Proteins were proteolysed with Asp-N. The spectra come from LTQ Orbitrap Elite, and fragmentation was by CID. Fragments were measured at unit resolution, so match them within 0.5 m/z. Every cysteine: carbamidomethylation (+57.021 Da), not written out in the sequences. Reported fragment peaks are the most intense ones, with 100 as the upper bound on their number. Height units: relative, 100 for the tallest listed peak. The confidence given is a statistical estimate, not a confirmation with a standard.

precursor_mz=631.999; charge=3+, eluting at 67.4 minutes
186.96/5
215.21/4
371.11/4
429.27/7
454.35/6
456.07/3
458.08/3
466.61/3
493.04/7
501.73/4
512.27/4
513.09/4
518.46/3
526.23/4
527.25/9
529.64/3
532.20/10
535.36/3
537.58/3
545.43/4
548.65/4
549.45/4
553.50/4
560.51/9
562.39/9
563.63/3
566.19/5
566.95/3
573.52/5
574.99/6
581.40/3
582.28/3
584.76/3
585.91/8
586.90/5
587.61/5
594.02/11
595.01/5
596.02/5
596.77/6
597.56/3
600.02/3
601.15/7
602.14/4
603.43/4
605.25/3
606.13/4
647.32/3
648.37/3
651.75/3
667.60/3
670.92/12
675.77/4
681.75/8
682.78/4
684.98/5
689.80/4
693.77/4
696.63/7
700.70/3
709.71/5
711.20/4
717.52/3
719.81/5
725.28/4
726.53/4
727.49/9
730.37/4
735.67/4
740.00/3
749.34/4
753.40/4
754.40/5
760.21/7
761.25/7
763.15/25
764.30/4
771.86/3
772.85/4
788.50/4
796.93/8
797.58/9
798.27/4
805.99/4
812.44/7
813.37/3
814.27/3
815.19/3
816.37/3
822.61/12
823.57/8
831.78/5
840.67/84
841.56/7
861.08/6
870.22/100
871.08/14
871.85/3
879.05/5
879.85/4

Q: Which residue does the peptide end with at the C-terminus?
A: Residue: histidine (H).

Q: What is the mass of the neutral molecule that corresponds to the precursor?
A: First m/z − 1.00728, then × 3: 1892.975 Da.

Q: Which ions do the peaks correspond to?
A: 532.20: y4; 560.51: y14(3+); 760.21: y6; 763.15: b7; 764.30: b7 iso1; 796.93: y13(2+) or b14-H2O(2+); 840.67: y14(2+); 870.22: b15(2+)

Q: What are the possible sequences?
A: DVSSNFISRKIDFTKH
Assignment confidence: high